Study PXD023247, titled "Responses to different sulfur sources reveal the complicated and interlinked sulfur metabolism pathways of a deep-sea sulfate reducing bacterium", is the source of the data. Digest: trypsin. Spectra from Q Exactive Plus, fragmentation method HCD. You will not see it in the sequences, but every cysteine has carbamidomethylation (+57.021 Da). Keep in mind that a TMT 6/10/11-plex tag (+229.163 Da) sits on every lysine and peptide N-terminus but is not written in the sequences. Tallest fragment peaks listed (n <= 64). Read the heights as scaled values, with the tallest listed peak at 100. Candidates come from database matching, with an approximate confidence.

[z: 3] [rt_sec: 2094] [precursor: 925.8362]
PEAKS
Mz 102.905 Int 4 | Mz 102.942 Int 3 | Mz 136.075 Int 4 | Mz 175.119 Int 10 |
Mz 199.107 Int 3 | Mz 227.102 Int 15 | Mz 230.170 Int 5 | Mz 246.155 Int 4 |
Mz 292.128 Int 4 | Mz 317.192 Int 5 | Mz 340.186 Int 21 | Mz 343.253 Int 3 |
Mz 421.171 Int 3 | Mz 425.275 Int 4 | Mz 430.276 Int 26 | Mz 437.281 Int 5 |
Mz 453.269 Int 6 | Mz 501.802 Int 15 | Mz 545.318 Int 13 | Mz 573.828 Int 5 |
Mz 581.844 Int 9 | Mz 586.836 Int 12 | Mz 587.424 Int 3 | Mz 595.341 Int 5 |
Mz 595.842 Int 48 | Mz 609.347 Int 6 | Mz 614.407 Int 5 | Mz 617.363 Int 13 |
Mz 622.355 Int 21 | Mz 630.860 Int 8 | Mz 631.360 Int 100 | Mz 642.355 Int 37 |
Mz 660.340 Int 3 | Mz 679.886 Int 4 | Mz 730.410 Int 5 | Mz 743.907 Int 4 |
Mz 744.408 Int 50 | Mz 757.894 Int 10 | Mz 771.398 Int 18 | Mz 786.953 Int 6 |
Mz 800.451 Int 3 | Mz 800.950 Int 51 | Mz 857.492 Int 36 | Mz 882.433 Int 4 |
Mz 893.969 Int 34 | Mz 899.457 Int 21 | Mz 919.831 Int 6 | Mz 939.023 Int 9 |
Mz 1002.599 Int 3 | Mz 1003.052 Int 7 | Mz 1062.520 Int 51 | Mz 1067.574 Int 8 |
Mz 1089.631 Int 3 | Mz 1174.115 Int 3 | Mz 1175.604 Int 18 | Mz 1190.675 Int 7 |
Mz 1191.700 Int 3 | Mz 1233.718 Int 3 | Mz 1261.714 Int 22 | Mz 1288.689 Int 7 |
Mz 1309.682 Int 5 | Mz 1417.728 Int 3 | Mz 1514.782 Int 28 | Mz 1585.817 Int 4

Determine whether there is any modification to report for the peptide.
No.

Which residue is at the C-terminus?
The residue is arginine (R).

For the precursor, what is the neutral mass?
The calculation (m/z − 1.00728) × 3 returns 2774.487 Da.

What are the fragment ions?
y1 +R 175.119 | y2 +A 246.155 | y3 +A 317.192 | y4 +L 430.276 | y6 +PD 642.355 | y7 +E 771.398 | y8 +Q 899.457 | y9 +Y 1062.520 | y10 +I 1175.604 | y11 +L 1288.689 | y12 +E 1417.728 | y13 +P 1514.782 | y13^2+ 757.894 | y14 +A 1585.817 | b1 +K 587.424 | b4^2+ +TGQ 437.281 | b5 +E 1002.599 | b5^2+ 501.802 | b6 +S 1089.631 | b6^2+ 545.318 | b7 +T 1190.675 | b7^2+ 595.842 | b8 +A 1261.714 | b8^2+ 631.360 | b9^2+ +P 679.886 | b10^2+ +E 744.408 | b11^2+ +L 800.950 | b12^2+ +I 857.492 | b13^2+ +Y 939.023 | b14^2+ +Q 1003.052 | b15^2+ +E 1067.574 | y8-NH3 882.433 | b7-H2O^2+ 586.836 | b8-H2O^2+ 622.355 | a8 1233.718 | prec-H2O^3+ 919.831 | PE-CO internal 199.107 | PE internal 227.102 | YQ internal 292.128 | PEL internal 340.186 | YQE internal 421.171 | PELI internal 453.269 | Y immonium 136.075 | cleaved tag 230.170

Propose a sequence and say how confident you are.
KTGQESTAPELIYQEPDLAAR (confident, 99%)